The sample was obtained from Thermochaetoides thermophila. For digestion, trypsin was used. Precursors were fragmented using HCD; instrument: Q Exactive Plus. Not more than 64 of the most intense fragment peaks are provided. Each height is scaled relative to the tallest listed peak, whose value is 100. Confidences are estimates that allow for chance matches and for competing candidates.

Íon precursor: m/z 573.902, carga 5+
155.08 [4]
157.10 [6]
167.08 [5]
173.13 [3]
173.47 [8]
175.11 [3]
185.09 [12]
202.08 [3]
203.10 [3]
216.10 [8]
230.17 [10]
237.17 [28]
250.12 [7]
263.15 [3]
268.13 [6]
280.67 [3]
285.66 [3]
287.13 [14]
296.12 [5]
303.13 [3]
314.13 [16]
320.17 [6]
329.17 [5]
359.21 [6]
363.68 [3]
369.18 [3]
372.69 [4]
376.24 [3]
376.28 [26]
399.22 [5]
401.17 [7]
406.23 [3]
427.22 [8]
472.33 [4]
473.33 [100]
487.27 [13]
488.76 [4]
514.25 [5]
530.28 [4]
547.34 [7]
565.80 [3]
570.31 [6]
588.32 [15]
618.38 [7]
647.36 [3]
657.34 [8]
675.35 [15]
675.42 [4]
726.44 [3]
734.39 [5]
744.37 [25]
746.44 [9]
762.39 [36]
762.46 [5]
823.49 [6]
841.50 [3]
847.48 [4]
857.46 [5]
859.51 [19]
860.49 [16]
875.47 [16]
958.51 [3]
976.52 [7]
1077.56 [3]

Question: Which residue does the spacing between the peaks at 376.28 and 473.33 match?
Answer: The gap equals 97.05 and corresponds to proline (P), which has a residue mass of 97.05.

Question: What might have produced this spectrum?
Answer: {"(+229.16)-EQTSSITTNSSQSPTDLPSTTPK(+229.16)": "confident"}

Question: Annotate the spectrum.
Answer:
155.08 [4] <unknown>
157.10 [6] <int(SP-CO)>
167.08 [5] <int(SP-H2O)>
173.13 [3] <unknown>
173.47 [8] <unknown>
175.11 [3] <int(TT-CO)>
185.09 [12] <int(SP)>
202.08 [3] <int(NS)>
203.10 [3] <int(TT)>
216.10 [8] <int(TN)>
230.17 [10] <intact tag>
237.17 [28] <y2²⁺>
250.12 [7] <unknown>
263.15 [3] <unknown>
268.13 [6] <unknown>
280.67 [3] <unknown>
285.66 [3] <unknown>
287.13 [14] <unknown>
296.12 [5] <int(PTD-H2O)>
303.13 [3] <int(TNS)>
314.13 [16] <int(PTD)>
320.17 [6] <unknown>
329.17 [5] <unknown>
359.21 [6] <b1>
363.68 [3] <unknown>
369.18 [3] <unknown>
372.69 [4] <unknown>
376.24 [3] <unknown>
376.28 [26] <y1>
399.22 [5] <int(LPST)>
401.17 [7] <int(SPTD)>
406.23 [3] <unknown>
427.22 [8] <int(PTDL)>
472.33 [4] <unknown>
473.33 [100] <y2>
487.27 [13] <b2>
488.76 [4] <unknown>
514.25 [5] <unknown>
530.28 [4] <unknown>
547.34 [7] <unknown>
565.80 [3] <unknown>
570.31 [6] <unknown>
588.32 [15] <b3>
618.38 [7] <unknown>
647.36 [3] <a4>
657.34 [8] <b4-H2O>
675.35 [15] <b4>
675.42 [4] <y4>
726.44 [3] <unknown>
734.39 [5] <a5>
744.37 [25] <b5-H2O>
746.44 [9] <unknown>
762.39 [36] <b5>
762.46 [5] <y5>
823.49 [6] <unknown>
841.50 [3] <y6-H2O>
847.48 [4] <a6>
857.46 [5] <b6-H2O>
859.51 [19] <y6>
860.49 [16] <unknown>
875.47 [16] <b6>
958.51 [3] <b7-H2O>
976.52 [7] <b7>
1077.56 [3] <b8>

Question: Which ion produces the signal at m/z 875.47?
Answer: Peak m/z 875.47 -> b6: the first 6 residues (EQTSSI), charge 1+.

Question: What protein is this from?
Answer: DUF1776-domain-containing protein (CTHT_0059220, G0SD76, Chaetomium thermophilum), residues 482 to 504.

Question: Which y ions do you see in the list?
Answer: y1, y2, y4, y5 and y6.

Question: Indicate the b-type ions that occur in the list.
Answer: b1, b2, b3, b4, b5, b6, b7 and b8.